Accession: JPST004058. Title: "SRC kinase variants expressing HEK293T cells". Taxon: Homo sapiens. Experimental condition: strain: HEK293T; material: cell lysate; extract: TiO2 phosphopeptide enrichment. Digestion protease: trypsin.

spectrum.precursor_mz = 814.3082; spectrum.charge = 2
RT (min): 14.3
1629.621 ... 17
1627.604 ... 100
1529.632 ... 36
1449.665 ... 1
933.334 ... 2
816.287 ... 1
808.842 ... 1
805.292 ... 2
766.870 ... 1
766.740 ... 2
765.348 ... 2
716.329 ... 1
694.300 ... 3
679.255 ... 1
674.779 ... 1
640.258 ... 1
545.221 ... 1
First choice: S(+79.97)IEEREEEY(+79.97)QR (prob. 60%)
What each peak is: 545.221 is y7^2, 805.292 is p-18^2, 933.334 is y6, 1627.604 is p